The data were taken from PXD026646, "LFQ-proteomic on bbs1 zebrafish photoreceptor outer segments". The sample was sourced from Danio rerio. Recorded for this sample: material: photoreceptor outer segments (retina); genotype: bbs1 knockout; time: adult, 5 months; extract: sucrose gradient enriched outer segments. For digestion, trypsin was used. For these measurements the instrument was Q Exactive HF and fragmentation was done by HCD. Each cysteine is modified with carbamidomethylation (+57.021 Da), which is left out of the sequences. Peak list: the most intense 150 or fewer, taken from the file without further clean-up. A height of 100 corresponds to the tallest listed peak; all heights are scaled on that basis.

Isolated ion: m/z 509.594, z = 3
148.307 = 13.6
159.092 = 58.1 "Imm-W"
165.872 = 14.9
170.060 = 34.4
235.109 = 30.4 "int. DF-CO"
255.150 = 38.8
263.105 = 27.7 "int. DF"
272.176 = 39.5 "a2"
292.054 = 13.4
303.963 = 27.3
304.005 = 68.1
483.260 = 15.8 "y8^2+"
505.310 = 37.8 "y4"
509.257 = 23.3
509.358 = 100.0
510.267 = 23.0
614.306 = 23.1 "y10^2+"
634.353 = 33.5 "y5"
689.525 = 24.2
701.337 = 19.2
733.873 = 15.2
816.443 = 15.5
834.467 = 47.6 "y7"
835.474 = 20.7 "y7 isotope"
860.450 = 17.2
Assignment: WIDFMSLETTRK
How sure: 0.90
Calculated monoisotopic mass: 1525.7599 Da
Bond coverage: 5 of 11
Protein: Rod cGMP-specific 3',5'-cyclic phosphodiesterase subunit beta isoform X1 (pde6b, A0AC58IAR7)
Protein positions: 696-707
Protein's organism: Danio rerio
Observed mass: 1525.760 Da